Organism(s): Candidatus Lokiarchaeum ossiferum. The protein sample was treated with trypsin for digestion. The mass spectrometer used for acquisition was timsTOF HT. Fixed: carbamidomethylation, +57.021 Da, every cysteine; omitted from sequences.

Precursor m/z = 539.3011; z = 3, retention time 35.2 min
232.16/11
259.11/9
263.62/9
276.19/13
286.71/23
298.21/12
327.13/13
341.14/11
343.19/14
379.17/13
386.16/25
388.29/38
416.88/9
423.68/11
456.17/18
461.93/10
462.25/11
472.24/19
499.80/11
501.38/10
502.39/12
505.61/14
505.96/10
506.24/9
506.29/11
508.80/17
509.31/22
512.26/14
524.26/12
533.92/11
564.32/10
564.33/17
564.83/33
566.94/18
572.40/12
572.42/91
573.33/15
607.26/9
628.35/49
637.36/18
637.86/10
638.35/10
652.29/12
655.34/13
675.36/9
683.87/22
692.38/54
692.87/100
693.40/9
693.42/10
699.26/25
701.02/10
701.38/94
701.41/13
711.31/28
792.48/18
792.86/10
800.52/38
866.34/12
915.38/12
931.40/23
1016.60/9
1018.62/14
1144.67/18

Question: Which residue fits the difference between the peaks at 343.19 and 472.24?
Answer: For a gap of 129.05, the match is glutamate (E), with residue mass 129.04.

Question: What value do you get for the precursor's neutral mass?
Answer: 1614.881 Da, which is the difference m/z − 1.00728 multiplied by 3.

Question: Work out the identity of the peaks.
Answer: 388.29 [y3+]; 501.38 [y4+]; 572.42 [y5+]; 286.71 [y5++]; 800.52 [y7+]; 1016.60 [y9+]; 508.80 [y9++]; 1144.67 [y10+]; 637.36 [y11++]; 701.38 [y12++]; 343.19 [b3+]; 472.24 [b4+]; 931.40 [b8+]; 499.80 [y9-H2O++]; 564.32 [y10-NH3++]; 628.35 [y11-H2O++]; 692.38 [y12-H2O++]; 692.87 [y12-NH3++]; 298.21 [internal IAI]; 386.16 [internal QEQ]; 509.31 [y9++ 13C]

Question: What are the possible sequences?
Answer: TIQEQSEDIAILKK (confidence 99%)

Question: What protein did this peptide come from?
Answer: Myo-inositol 2-dehydrogenase (NEF87_004343, A0ABY6HX08), residues 300 to 313.

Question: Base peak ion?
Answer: That's y12-NH3++ at m/z 692.87, in other words the last 12 residues (QEQSEDIAILKK), charge 2+ after loss of ammonia.

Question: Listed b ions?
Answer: b3, b4 and b8.